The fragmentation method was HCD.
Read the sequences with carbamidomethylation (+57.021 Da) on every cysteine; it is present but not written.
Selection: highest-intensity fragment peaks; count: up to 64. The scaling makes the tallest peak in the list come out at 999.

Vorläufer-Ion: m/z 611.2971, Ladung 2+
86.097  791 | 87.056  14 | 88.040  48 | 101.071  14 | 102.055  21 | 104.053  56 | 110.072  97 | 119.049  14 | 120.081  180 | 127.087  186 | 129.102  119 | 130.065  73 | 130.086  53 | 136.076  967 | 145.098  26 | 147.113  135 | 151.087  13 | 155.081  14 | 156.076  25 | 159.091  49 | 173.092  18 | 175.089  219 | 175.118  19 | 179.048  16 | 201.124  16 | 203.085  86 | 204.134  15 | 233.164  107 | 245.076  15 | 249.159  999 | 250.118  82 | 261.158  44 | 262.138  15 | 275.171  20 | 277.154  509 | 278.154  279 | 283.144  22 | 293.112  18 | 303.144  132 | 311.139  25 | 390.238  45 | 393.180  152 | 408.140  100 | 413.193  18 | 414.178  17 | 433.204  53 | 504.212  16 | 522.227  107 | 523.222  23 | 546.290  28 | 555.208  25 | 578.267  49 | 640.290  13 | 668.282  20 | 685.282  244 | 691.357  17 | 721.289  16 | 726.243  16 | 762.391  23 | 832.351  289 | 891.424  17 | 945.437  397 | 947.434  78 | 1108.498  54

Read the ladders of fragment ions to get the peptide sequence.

A neutral mass of 1220.580 Da follows from the precursor at m/z 611.2971 with charge 2+.

In the y series, reading runs from the C-terminus and begins at water plus a proton (19.018):
y1 147.113: +128.095 = K
y2 278.154: +131.041 = M
y3 393.180: +115.026 = D
y4 522.227: +129.047 = E
y5 685.282: +163.055 = Y
y6 832.351: +147.069 = F
y7 945.437: +113.086 = L/I
y8 1108.498: +163.061 = Y
Mass difference, last y ion to MH+: 113.09 = L/I

b fragments, read from the N-terminus, starting with one proton (1.007):
b2 277.154: +276.147 = a gap (could be L/I + Y, in either order)
b3 390.238: +113.084 = L/I

matched_peptide = LYLFYEDMK; calculated_mass = 1220.579 Da. Note that the steps do not separate L from I.

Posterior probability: 99%
Annotation: 86.10 is immonium L/I, 88.04 is immonium D, 102.06 is immonium E, 104.05 is immonium M, 120.08 is immonium F, 129.10 is y1-H2O, 130.09 is y1-NH3, 136.08 is immonium Y, 147.11 is y1, 233.16 is internal LF-CO, 245.08 is internal ED, 249.16 is a2, 261.16 is internal LF, 277.15 is b2, 278.15 is y2, 283.14 is internal FY-CO, 293.11 is internal YE, 311.14 is internal FY, 390.24 is b3, 393.18 is y3, 408.14 is internal YED, 504.21 is y4-H2O, 522.23 is y4, 555.21 is internal FYED, 685.28 is y5, 832.35 is y6, 945.44 is y7, 1108.50 is y8